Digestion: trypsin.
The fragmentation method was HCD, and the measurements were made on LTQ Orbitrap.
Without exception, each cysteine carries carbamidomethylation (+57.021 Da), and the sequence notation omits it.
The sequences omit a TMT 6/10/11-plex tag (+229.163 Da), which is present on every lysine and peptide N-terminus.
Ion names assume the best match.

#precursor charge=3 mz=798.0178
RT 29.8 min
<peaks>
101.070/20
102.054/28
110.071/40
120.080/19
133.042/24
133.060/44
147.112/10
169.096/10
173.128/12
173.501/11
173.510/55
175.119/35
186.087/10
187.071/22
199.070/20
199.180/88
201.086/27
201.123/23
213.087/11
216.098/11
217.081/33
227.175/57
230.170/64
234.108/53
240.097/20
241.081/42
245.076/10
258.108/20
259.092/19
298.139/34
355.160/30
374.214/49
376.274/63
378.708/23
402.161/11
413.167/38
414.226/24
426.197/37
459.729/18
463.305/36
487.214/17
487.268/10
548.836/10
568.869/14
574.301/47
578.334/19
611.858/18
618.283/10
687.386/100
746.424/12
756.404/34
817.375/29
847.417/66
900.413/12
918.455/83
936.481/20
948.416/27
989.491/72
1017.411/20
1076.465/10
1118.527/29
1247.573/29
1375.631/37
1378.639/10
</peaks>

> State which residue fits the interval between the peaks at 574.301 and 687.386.
The residue matching the gap of 113.085 is leucine or isoleucine (L/I), residue mass 113.084.

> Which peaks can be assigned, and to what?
{"immonium Q": 101.070, "immonium E": 102.054, "immonium C(cam)": 133.042, "y1": 133.060, "y2-H2O": 216.098, "y2-NH3": 217.081, "whole tag": 230.170, "y2": 234.108, "internal PAE": 298.139, "internal EQP": 355.160, "y4-H2O": 402.161, "internal PAED": 413.167, "internal EQPA": 426.197, "b2": 487.268, "b3": 574.301, "b4": 687.386, "b5": 847.417, "b6": 918.455, "b7": 989.491, "y10": 1017.411, "b8": 1118.527, "b9": 1247.573, "b10": 1375.631}

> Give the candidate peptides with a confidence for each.
EQSICAAEEQPAEDGQGETN
Posterior probability: 0.99

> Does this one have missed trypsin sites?
Missed cleavages: none.

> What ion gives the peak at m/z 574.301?
The peak at m/z 574.301 is b3: the first 3 residues (EQS), charge 1+.

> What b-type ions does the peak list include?
b2, b3, b4, b5, b6, b7, b8, b9 and b10.

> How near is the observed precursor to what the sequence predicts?
With a calculated m/z of 798.0184, the error comes to -0.8 ppm.